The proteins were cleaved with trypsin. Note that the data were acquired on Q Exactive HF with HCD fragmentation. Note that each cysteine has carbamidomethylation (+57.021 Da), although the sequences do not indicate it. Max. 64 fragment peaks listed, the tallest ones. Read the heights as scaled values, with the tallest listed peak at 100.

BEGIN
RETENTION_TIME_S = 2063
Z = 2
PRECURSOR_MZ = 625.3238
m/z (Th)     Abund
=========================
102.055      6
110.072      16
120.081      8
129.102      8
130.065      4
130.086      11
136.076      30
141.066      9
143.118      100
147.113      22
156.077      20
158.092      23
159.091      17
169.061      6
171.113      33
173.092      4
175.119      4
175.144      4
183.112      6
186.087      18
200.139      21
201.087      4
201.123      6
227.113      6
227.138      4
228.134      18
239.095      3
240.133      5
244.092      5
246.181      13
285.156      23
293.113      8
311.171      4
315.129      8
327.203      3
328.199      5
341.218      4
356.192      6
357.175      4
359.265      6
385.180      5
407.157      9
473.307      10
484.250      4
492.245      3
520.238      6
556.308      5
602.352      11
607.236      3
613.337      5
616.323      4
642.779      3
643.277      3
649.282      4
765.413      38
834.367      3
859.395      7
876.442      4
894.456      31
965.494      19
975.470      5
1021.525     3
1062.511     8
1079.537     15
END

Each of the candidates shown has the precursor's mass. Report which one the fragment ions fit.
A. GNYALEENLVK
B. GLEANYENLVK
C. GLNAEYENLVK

Option C. Matches among the b and y ions: 5 for A, 8 for B and 12 for C.

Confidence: 99%
Explained peaks: 143.12: a2 | 765.41: y6 | 171.11: b2 | 894.46: y7 | 136.08: immonium Y | 285.16: b3 | 158.09: internal-NA-CO | 147.11: y1 | 200.14: internal-LN-CO | 965.49: y8 | 186.09: internal-NA | 228.13: internal-LN | 1079.54: y9 | 246.18: y2 | 602.35: y5 | 130.09: y1-NH3 | 473.31: y4 | 407.16: internal-YEN | 315.13: internal-NAE | 293.11: internal-EY | 129.10: y1-H2O | 1062.51: y9-NH3 | 520.24: internal-YENL | 359.27: y3 | 102.06: immonium E | 356.19: b4 | 328.20: a4 | 244.09: internal-EN | 876.44: y7-H2O | 201.09: internal-AE | 357.18: internal-ENL | 616.32: precursor-H2O 2+ | 173.09: internal-AE-CO | 327.20: internal-NLV